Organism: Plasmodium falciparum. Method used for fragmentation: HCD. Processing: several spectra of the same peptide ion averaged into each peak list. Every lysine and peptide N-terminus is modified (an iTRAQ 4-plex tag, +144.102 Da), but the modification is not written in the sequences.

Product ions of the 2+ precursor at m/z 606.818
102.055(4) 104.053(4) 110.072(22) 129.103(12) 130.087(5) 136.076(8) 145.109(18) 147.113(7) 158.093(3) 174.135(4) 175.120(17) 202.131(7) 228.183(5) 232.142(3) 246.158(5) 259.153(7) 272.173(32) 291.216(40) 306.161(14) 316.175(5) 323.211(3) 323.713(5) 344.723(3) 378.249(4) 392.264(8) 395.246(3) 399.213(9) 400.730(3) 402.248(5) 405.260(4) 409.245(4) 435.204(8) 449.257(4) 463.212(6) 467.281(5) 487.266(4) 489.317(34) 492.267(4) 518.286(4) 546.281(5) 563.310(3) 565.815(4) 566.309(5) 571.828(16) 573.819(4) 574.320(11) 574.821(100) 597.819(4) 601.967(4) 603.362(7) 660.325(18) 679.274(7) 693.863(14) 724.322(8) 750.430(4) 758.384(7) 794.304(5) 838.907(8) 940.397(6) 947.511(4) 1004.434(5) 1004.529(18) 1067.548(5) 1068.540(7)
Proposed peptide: GGGM(+15.99)FNPTK
Estimated probability: 0.99
Also possible: none
Modified residues: oxidation on M4
Chemical formula: C47[13C]6H85N13[15N]2O15S
Calculated mass: 1211.6212 Da
Intensity explained: 47%
Bonds covered: 8 of 8
Stretches of unproven order: none
Fragment assignments:
102.055(4) [unassigned] 104.053(4) [M immonium] 110.072(22) [unassigned] 129.103(12) [unassigned] 130.087(5) [unassigned] 136.076(8) [unassigned] 145.109(18) [intact tag] 147.113(7) [unassigned] 158.093(3) [unassigned] 174.135(4) [a1] 175.120(17) [unassigned] 202.131(7) [b1] 228.183(5) [unassigned] 232.142(3) [unassigned] 246.158(5) [unassigned] 259.153(7) [b2] 272.173(32) [unassigned] 291.216(40) [y1] 306.161(14) [unassigned] 316.175(5) [b3] 323.211(3) [unassigned] 323.713(5) [unassigned] 344.723(3) [unassigned] 378.249(4) [unassigned] 392.264(8) [y2] 395.246(3) [unassigned] 399.213(9) [b4-CH4SO] 400.730(3) [unassigned] 402.248(5) [unassigned] 405.260(4) [unassigned] 409.245(4) [unassigned] 435.204(8) [unassigned] 449.257(4) [unassigned] 463.212(6) [b4] 467.281(5) [unassigned] 487.266(4) [unassigned] 489.317(34) [y3] 492.267(4) [unassigned] 518.286(4) [unassigned] 546.281(5) [b5-CH4SO] 563.310(3) [unassigned] 565.815(4) [unassigned] 566.309(5) [unassigned] 571.828(16) [unassigned] 573.819(4) [unassigned] 574.320(11) [unassigned] 574.821(100) [precursor-CH4SO++] 597.819(4) [precursor-H2O++] 601.967(4) [unassigned] 603.362(7) [y4] 660.325(18) [b6-CH4SO] 679.274(7) [unassigned] 693.863(14) [unassigned] 724.322(8) [b6] 750.430(4) [y5] 758.384(7) [unassigned] 794.304(5) [unassigned] 838.907(8) [unassigned] 940.397(6) [unassigned] 947.511(4) [y8-CH4SO] 1004.434(5) [unassigned] 1004.529(18) [unassigned] 1067.548(5) [unassigned] 1068.540(7) [unassigned]